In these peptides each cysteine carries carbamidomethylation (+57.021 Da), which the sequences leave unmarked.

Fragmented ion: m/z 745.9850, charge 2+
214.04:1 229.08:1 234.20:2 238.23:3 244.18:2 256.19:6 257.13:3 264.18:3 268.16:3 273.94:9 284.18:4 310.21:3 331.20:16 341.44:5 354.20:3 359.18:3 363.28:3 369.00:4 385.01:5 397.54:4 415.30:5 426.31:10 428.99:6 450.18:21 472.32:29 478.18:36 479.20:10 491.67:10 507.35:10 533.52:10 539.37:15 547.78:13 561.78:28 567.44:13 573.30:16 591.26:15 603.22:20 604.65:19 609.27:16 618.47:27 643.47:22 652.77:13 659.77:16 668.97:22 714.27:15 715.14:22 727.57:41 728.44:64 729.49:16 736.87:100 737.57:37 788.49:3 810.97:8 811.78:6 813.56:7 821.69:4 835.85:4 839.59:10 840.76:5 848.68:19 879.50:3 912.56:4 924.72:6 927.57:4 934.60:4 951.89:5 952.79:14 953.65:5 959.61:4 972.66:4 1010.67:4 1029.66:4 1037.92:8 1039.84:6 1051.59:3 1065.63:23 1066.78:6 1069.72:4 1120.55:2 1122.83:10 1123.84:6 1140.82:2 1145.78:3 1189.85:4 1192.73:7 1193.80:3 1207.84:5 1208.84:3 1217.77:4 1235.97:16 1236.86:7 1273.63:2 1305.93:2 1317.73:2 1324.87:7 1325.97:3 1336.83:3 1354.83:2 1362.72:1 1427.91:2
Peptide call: R[Label:13C(6)15N(4)]PATAK[Label:13C(6)15N(2)]PVLLGITK[Label:13C(6)15N(2)] [very high, 99%]
Calculated monoisotopic mass: 1489.9555 Da
Precursor error: -0.0 ppm
Share of listed intensity explained: 36%
Bond coverage: 10 of 13
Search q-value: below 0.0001
Protein's organism: Staphylococcus aureus
Neutral mass: 1489.955 Da
Residues whose order the peaks leave open: A3-A5, P7-V8
Labelled peaks: 256.19 y2; 426.31 y4; 539.37 y5; 848.68 y8; 1324.87 y13; 264.18 b2; 507.35 b5; 643.47 b6; 839.59 b8; 952.79 b9; 1065.63 b10; 533.52 b10^2; 1122.83 b11; 1235.97 b12; 618.47 b12^2; 1336.83 b13; 668.97 b13^2; 238.23 y2-H2O; 821.69 b8-H2O; 934.60 b9-H2O; 1217.77 b12-H2O; 1207.84 a12; 736.87 precursor-H2O^2; 840.76 b8 M+1; 953.65 b9 M+1; 1066.78 b10 M+1; 1123.84 b11 M+1; 1236.86 b12 M+1; 1325.97 y13 M+1

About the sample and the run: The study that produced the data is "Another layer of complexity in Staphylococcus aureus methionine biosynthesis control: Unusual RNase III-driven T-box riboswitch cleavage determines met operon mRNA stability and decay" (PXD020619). Origin (species): Staphylococcus aureus subsp. aureus str. Newman. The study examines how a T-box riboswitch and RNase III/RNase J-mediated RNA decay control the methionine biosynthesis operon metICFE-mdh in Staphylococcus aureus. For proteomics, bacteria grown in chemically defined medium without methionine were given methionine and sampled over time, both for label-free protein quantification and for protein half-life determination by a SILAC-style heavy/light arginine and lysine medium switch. Peptides were generated by digestion with trypsin. Expect fragment mass errors of up to 0.5 m/z.